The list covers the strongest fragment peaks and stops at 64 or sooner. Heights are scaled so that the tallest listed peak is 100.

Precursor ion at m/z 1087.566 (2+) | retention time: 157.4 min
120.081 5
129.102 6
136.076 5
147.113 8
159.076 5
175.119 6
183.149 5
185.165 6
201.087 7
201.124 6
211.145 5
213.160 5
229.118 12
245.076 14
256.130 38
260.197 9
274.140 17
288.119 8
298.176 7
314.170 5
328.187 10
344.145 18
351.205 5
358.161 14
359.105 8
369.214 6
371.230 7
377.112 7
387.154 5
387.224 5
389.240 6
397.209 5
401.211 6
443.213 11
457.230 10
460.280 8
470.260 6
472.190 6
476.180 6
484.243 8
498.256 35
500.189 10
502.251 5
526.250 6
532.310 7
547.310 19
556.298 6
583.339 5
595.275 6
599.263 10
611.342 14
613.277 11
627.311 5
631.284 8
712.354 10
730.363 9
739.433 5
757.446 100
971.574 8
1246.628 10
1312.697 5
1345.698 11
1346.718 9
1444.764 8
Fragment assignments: {"129.102": "y1-H2O", "147.113": "y1", "159.076": "SA internal", "183.149": "IP-CO internal", "185.165": "VI-CO internal", "201.087": "AE internal", "201.124": "LS internal", "211.145": "IP internal", "213.160": "VI internal", "229.118": "ID internal", "245.076": "DE internal", "256.130": "b3-H2O", "260.197": "y2", "274.140": "b3", "288.119": "SAE internal", "298.176": "PLS internal", "314.170": "AEI internal", "328.187": "VID internal", "344.145": "DEV internal", "358.161": "IDE internal", "359.105": "C(cam)DT-H2O internal", "369.214": "b4-H2O", "371.230": "y3-H2O", "377.112": "C(cam)DT internal", "387.224": "b4", "389.240": "y3", "443.213": "DEVV internal", "457.230": "VIDE internal", "460.280": "y4", "476.180": "VC(cam)DT internal", "484.243": "b5-H2O", "498.256": "PLSAE internal", "502.251": "b5", "547.310": "y5", "611.342": "PLSAEI internal", "712.354": "b7-H2O", "730.363": "b7", "739.433": "y7-H2O", "757.446": "y7", "971.574": "y9", "1246.628": "y11", "1345.698": "y12", "1444.764": "y13"}
Rank 1: SSVIDEVVVC(cam)DTIPLSAEIK
Match probability: 99%
Mods: carbamidomethylation on C10
Monoisotopic mass: 2173.1188 Da
Matched intensity: 79%
Backbone bonds with an ion: 13 of 19
From protein: Ribose-phosphate pyrophosphokinase (prsA, B4EVR3)
Protein positions: 263-282
Neutral mass: 2173.117 Da
Stretches of unproven order: S1-V3, E6-V7, C10-D11, T12-I13, P14-L15

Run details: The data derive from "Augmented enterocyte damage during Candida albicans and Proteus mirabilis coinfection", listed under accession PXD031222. The study covers Candida albicans and Proteus mirabilis HI4320. The protease used was trypsin. What were the spectra measured on? Q Exactive HF.